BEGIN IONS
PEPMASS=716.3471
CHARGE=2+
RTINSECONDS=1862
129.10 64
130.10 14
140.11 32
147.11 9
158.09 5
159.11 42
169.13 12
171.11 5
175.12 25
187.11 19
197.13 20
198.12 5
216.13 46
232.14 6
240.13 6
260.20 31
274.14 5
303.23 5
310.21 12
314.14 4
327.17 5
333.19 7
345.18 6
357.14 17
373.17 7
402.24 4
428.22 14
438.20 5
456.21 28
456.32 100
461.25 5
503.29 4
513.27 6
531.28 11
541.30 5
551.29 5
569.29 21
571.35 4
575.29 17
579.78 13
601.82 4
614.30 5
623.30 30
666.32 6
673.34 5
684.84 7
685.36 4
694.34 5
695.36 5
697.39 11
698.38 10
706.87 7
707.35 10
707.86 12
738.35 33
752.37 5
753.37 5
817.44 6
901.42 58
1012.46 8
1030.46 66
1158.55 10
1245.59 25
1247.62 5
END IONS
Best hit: SVSKEYYNQTGR
ID confidence: 0.99
Next best: none
Elemental formula: C61H94N18O22
Mass error: +0.4 ppm
Explained intensity: 47%
Bond coverage: 10 of 11
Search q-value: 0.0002
Identified fragments: y8 at 1030.46, y7 at 901.42, internal SK at 216.13, a2 at 159.11, y6 at 738.35, y10++ at 623.30, y10 at 1245.59, y1 at 175.12, b2 at 187.11, y5 at 575.29, y9++ at 579.78, b5 at 531.28, y9 at 1158.55, y8-H2O at 1012.46, y3 at 333.19, internal SKE at 345.18, b5-H2O at 513.27, y2 at 232.14, internal SKE-H2O at 327.17, internal SK-H2O at 198.12, y1-NH3 at 158.09, y4 at 461.25, b6 at 694.34, b3 at 274.14, b4 at 402.24

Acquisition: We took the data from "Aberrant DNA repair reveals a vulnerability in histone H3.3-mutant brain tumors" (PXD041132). The sample was taken from Homo sapiens. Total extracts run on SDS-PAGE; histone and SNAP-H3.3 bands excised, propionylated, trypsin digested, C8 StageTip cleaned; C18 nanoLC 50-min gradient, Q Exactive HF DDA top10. Sample conditions: strain: U2OS; material: cells (histone gel bands from total extract). The peptides result from digestion with trypsin. Fragmentation was carried out by HCD, with Q Exactive HF as the instrument.